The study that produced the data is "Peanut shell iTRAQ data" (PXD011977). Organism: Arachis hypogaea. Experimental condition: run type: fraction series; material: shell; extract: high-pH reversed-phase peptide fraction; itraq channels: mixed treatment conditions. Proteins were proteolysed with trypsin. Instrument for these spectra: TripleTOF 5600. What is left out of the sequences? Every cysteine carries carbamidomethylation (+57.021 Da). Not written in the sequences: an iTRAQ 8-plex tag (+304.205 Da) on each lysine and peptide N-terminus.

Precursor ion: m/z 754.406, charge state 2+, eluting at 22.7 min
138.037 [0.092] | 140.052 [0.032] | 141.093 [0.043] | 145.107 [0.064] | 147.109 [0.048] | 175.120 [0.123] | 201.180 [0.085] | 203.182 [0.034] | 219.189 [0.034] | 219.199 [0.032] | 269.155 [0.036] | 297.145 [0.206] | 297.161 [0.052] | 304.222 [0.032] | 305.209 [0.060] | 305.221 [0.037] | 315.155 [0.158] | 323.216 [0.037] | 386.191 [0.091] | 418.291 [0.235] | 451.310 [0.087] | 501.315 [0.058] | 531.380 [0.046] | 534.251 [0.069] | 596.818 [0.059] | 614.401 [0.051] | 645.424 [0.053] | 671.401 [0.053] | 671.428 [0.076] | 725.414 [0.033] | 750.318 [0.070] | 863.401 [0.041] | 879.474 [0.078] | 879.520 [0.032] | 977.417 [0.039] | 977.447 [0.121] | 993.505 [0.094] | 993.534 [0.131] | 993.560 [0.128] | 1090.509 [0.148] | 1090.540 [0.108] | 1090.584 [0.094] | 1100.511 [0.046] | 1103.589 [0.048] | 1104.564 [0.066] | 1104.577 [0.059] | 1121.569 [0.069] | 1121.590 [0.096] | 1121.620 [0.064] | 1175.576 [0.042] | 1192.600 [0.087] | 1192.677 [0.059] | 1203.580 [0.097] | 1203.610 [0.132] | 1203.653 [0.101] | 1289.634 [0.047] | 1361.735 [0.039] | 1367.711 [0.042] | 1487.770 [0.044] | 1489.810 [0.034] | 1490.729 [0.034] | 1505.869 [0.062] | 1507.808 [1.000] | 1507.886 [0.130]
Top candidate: IINISENMNR 99%
Molecular formula: C56[13C]7H110N19[15N]O20S | Theoretical neutral mass: 1506.8131 Da | Intensity explained: 15% | Backbone bonds with an ion: 6 of 9 | Protein: CBM20 domain-containing protein (Ahy_B02g061162, A0A445AKG0) | Residues: 182-191 | Organism: Arachis hypogaea
Annotation: y(1) (175.120) | b(1) (418.291) | b(2) (531.380) | y(4) (534.251) | b(3) (645.424) | y(6) (750.318) | y(7) (863.401) | y(8) (977.447) | y(9) (1090.540)